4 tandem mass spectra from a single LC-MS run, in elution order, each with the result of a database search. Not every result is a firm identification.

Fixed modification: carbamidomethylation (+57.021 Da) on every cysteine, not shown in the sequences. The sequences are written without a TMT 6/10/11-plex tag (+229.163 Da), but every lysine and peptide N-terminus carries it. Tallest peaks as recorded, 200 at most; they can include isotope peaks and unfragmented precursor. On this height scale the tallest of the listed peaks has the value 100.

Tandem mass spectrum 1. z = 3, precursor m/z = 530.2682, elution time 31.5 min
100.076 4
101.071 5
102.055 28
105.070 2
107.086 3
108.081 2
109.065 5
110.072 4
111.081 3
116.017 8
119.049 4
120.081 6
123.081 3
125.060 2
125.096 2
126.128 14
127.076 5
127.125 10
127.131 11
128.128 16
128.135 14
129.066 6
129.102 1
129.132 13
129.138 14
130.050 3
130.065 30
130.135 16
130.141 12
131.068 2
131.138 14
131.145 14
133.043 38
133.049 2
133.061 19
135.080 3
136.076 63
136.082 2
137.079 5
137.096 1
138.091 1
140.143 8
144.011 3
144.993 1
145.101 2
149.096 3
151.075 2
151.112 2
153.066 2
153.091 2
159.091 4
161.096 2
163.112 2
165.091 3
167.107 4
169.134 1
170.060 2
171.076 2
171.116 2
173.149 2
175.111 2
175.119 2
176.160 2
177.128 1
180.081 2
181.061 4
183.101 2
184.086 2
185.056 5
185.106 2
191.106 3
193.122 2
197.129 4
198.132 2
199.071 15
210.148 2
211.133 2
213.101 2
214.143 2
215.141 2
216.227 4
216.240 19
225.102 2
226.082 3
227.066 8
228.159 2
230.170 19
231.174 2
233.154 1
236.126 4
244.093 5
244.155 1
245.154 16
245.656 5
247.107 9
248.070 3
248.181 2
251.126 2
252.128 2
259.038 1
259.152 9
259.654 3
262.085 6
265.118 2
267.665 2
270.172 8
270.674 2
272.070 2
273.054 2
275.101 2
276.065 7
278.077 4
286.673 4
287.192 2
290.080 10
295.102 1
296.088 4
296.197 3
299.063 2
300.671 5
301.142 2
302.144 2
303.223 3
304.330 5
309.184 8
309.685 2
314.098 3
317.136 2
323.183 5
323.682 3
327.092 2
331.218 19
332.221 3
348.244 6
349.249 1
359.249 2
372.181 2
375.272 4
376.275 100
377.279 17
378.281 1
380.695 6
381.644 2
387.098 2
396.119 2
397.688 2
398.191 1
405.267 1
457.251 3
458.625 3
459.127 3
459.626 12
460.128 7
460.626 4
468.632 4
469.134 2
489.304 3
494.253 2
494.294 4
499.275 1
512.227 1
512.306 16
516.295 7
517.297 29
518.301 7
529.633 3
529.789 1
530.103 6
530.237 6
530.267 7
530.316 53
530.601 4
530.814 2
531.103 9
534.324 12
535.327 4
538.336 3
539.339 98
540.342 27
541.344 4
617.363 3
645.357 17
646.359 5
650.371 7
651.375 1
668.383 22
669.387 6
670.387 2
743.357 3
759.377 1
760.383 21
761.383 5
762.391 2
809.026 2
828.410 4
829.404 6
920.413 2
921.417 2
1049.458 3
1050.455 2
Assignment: TWQDCEYK via the M+1 peak
Assignment confidence: 0.99
Mods: only the fixed ones | Molecular formula: C65[13C]8H108N14[15N]2O21S | Calculated monoisotopic mass: 1586.7805 Da | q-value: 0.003 | Protein's organism: Homo sapiens | Measured neutral mass: 1587.783 Da (M+1 peak)
Annotation: 101.071 is immonium Q, 102.055 is immonium E, 126.128 is reporter, 127.125 is reporter, 127.131 is reporter, 128.128 is reporter, 128.135 is reporter, 129.132 is reporter, 129.138 is reporter, 130.135 is reporter, 130.141 is reporter, 131.138 is reporter, 131.145 is reporter, 133.043 is immonium C(cam), 136.076 is immonium Y, 137.079 is immonium Y isotope, 159.091 is immonium W, 230.170 is cleaved tag, 231.174 is cleaved tag isotope, 244.093 is internal QD, 248.070 is internal DC-CO, 262.085 is internal CE-CO, 270.172 is y2++, 270.674 is y2++ isotope, 272.070 is internal CE-H2O, 276.065 is internal DC, 290.080 is internal CE, 303.223 is a1+, 331.218 is b1+, 332.221 is b1+ isotope, 359.249 is y1-NH3+, 376.275 is y1+, 377.279 is y1+ isotope, 378.281 is y1+ 2nd isotope, 489.304 is a2+, 517.297 is b2+, 518.301 is b2+ isotope, 539.339 is y2+, 540.342 is y2+ isotope, 541.344 is y2+ 2nd isotope, 617.363 is a3+, 645.357 is b3+, 646.359 is b3+ isotope, 650.371 is y3-H2O+, 651.375 is y3-H2O+ isotope, 668.383 is y3+, 669.387 is y3+ isotope, 670.387 is y3+ 2nd isotope, 743.357 is b4-NH3+, 760.383 is b4+, 761.383 is b4+ isotope, 762.391 is b4+ 2nd isotope, 828.410 is y4+, 920.413 is b5+, 921.417 is b5+ isotope, 1049.458 is b6+, 1050.455 is b6+ isotope

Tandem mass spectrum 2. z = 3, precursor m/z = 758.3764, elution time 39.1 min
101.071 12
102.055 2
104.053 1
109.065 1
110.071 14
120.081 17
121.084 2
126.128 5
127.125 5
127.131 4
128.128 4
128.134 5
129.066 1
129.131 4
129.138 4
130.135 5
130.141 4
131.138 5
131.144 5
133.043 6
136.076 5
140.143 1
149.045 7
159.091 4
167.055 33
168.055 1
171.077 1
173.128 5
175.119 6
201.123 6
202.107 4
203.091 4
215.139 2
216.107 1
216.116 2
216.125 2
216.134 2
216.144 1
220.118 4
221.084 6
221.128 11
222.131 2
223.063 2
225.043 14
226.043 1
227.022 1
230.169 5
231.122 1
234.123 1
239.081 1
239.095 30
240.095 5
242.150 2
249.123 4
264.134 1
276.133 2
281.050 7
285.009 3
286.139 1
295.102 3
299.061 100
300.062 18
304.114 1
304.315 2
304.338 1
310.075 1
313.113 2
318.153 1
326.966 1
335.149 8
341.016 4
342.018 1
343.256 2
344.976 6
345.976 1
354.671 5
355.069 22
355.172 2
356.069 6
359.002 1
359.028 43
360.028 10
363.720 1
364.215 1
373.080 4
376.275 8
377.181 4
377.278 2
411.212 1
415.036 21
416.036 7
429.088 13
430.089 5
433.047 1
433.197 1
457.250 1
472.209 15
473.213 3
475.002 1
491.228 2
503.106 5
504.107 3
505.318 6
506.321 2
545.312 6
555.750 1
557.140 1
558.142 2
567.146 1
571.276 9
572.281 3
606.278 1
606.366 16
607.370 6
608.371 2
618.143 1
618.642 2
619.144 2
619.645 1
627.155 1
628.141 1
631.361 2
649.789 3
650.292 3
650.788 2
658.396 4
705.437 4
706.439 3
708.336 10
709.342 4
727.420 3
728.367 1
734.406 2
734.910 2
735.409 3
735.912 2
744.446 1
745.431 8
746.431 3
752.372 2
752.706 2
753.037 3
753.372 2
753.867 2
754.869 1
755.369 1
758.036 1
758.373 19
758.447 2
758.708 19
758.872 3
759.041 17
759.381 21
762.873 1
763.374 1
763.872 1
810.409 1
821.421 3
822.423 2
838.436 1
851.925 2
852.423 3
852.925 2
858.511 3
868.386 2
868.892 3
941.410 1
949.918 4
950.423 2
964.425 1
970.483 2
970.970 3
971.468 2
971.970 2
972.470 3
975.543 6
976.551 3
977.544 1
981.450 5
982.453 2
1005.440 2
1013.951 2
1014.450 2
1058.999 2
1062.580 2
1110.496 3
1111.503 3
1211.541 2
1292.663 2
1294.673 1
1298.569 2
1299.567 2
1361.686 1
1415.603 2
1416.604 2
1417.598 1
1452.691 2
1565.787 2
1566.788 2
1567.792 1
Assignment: LSDLSIN[Deamidated]STECLHVHCR via the M+2 peak
Assignment confidence: 0.65
Next best: LSDLSINSTECLHVHCR via the M+3 peak (confidence 0.25)
Protein's organism: Homo sapiens | Measured neutral mass: 2272.107 Da (M+2 peak)
Annotation (first sequence): 102.055 is immonium E, 110.071 is immonium H, 126.128 is reporter, 127.125 is reporter, 127.131 is reporter, 128.128 is reporter, 128.134 is reporter, 129.131 is reporter, 129.138 is reporter, 130.135 is reporter, 130.141 is reporter, 131.138 is reporter, 131.144 is reporter, 133.043 is immonium C(cam), 175.119 is y1+, 230.169 is cleaved tag, 286.139 is y4++, 335.149 is y2+, 343.256 is b1+, 354.671 is y5++, 355.172 is y5++ isotope, 411.212 is y6++, 472.209 is y3+, 473.213 is y3+ isotope, 491.228 is y7++, 545.312 is b3+, 555.750 is y8++, 571.276 is y4+, 572.281 is y4+ isotope, 606.278 is y9++, 649.789 is y10++, 650.292 is y10++ isotope, 650.788 is y10++ 2nd isotope, 658.396 is b4+, 708.336 is y5+, 709.342 is y5+ isotope, 727.420 is b5-H2O+, 745.431 is b5+, 746.431 is b5+ isotope, 821.421 is y6+, 822.423 is y6+ isotope, 858.511 is b6+, 964.425 is y7-NH3+, 981.450 is y7+, 982.453 is y7+ isotope, 1110.496 is y8+, 1111.503 is y8+ isotope, 1211.541 is y9+, 1298.569 is y10+, 1299.567 is y10+ isotope

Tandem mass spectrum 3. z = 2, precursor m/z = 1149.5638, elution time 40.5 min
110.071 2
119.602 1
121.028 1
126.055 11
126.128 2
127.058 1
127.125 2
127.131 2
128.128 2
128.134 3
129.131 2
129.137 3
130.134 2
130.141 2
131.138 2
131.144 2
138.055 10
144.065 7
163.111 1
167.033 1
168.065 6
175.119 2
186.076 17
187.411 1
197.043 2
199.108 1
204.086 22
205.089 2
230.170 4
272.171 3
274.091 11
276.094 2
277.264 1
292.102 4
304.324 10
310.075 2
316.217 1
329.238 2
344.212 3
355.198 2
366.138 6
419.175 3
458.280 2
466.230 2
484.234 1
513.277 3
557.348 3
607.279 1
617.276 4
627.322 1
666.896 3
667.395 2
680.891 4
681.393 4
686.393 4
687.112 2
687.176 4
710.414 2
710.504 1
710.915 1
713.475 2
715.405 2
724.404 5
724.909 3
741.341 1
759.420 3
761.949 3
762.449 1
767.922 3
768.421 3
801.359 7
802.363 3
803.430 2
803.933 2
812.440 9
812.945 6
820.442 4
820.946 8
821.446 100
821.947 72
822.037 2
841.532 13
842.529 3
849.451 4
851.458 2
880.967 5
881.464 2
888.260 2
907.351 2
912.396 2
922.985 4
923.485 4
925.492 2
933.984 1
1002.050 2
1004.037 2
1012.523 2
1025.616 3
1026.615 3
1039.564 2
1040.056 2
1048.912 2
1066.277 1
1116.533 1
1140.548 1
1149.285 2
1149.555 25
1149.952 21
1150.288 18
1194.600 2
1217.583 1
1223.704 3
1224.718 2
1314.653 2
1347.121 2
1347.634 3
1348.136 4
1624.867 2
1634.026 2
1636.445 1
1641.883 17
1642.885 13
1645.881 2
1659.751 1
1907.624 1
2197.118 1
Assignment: DIVEYYNDSNGSHVLQGR via the M+3 peak
Assignment confidence: 0.25
Next best: DIVEYYNDSN[Deamidated]GSHVLQGR via the M+2 peak (confidence 0.10)
Measured neutral mass: 2297.113 Da (M+3 peak)
Annotation (first sequence): 110.071 is immonium H, 126.128 is reporter, 127.125 is reporter, 127.131 is reporter, 128.128 is reporter, 128.134 is reporter, 129.131 is reporter, 129.137 is reporter, 130.134 is reporter, 130.141 is reporter, 131.138 is reporter, 131.144 is reporter, 175.119 is y1+, 230.170 is cleaved tag, 458.280 is b2+, 557.348 is b3+, 686.393 is b4+, 849.451 is b5+, 1012.523 is b6+

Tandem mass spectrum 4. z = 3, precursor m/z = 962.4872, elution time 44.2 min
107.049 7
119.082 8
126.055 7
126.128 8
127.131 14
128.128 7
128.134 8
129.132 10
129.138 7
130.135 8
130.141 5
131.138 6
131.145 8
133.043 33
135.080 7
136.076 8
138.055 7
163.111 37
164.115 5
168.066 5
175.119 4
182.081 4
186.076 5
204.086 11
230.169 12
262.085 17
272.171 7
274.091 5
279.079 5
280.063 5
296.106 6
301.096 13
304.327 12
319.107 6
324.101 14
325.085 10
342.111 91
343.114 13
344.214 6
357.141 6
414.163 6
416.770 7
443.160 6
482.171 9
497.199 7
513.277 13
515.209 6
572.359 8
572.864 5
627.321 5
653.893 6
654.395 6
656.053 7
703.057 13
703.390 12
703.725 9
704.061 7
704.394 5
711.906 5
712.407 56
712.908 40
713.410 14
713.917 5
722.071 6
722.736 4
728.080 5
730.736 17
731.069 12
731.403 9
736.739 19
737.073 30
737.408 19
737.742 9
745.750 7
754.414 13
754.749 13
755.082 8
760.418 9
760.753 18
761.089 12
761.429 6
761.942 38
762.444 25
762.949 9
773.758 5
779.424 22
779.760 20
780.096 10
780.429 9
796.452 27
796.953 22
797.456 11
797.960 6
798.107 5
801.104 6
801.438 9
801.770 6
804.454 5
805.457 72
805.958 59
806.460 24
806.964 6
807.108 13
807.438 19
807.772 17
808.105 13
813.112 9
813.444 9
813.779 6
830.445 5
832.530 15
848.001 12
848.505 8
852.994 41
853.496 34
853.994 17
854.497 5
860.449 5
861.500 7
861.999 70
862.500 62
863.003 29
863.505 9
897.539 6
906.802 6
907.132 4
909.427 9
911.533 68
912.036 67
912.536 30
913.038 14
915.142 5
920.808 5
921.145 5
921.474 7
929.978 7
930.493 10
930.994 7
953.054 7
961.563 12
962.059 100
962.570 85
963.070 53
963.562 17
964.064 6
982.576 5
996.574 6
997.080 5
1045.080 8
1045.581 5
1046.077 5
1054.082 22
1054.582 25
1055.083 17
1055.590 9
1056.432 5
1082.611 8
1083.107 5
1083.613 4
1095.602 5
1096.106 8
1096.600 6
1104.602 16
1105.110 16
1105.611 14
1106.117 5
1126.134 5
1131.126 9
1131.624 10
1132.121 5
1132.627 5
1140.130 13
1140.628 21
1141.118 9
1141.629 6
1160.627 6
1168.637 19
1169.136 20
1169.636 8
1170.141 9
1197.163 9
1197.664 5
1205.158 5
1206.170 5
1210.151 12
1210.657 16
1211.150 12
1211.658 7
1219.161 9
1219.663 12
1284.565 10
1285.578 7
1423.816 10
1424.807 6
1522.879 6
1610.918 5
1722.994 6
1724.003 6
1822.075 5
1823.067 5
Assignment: STGKPTLYN[Deamidated]VSLIM[Oxidation]SDTASTCY via the M+1 peak
Assignment confidence: 0.65
Next best: STGKPTLYNVSLIM[Oxidation]SDTASTCY via the M+2 peak (confidence 0.15)
Measured neutral mass: 2884.440 Da (M+1 peak)
Annotation (first sequence): 126.128 is reporter, 127.131 is reporter, 128.128 is reporter, 128.134 is reporter, 129.132 is reporter, 129.138 is reporter, 130.135 is reporter, 130.141 is reporter, 131.138 is reporter, 131.145 is reporter, 133.043 is immonium C(cam), 136.076 is immonium Y, 182.081 is y1+, 230.169 is cleaved tag, 324.101 is y2-H2O+, 342.111 is y2+, 343.114 is y2+ isotope, 416.770 is b4++, 443.160 is y3+, 572.359 is b7++, 572.864 is b7++ isotope, 653.893 is b8++, 654.395 is b8++ isotope, 804.454 is b11++, 832.530 is b4+

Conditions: The sample was sourced from Homo sapiens. Plasma digested with trypsin, TMT 10plex labelled, high-pH fractionated, HILIC N-glycopeptide enrichment, PNGase F deglycosylation, C18 desalting; nanoLC-MS/MS on Q Exactive HF-X, data-dependent HCD top 20. Experimental condition: material: blood plasma; extract: HILIC-enriched N-glycopeptides, deglycosylated with PNGase F; mixed groups: stage I lung adenocarcinoma and healthy controls. Cleavage enzyme: trypsin. Ions fragmented via HCD.